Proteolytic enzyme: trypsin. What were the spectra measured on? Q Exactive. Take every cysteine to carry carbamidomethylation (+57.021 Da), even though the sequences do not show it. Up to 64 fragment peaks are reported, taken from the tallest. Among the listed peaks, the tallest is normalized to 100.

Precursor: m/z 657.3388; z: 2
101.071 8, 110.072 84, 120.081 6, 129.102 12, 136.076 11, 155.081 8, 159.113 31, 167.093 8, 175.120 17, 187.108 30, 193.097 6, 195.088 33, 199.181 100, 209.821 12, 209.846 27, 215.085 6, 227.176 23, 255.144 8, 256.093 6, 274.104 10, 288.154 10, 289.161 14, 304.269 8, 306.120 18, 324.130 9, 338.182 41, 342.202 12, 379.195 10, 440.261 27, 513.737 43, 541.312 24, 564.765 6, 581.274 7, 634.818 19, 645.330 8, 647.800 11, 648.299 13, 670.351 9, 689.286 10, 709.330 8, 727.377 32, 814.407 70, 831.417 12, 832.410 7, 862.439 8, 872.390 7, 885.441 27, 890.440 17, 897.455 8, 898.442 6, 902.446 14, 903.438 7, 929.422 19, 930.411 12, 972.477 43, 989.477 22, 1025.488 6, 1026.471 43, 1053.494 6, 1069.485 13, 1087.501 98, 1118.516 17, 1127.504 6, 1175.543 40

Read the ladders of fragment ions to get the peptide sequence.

The precursor has m/z 657.3388 and charge 2+, which gives a neutral mass of 1312.663 Da.

y ladder as read from the C-terminus, with water plus a proton (19.018) as the base:
y1 175.120: +156.102 = R
y(n) 440.261: +265.141 = maybe H + K; order not shown
y(n) 541.312: +101.051 = T
y(n) 670.351: +129.039 = E
y(n) 727.377: +57.026 = G
y(n) 814.407: +87.030 = S
y(n) 885.441: +71.034 = A
y(n) 972.477: +87.036 = S
y(n) 1087.501: +115.024 = D
MH+ exceeds the last y ion by 226.17, corresponding to perhaps L/I + L/I

b-ion series, N-terminus onward, starting at 1.007 (a proton):
b2 227.176: +226.169 = perhaps L/I + L/I
b3 342.202: +115.026 = D

Reading, N- to C-terminus: <gap 226.169>DSASGET<gap 265.141>R (unresolved stretches are given as masses).

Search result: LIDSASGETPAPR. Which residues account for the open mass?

Gap 226.169 -> LI (226.168)
Gap 265.141 -> PAP (265.143)
Calculated mass 1312.662 Da; observed 1312.663 Da.

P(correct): 99%
Assigned peaks: 175.120 y1+, 440.261 y4+, 541.312 y5+, 670.351 y6+, 727.377 y7+, 814.407 y8+, 885.441 y9+, 972.477 y10+, 1087.501 y11+, 227.176 b2+, 342.202 b3+, 255.144 y2-NH3+, 1069.485 y11-H2O+, 199.181 a2+, 256.093 internal DSA-H2O, 274.104 internal DSA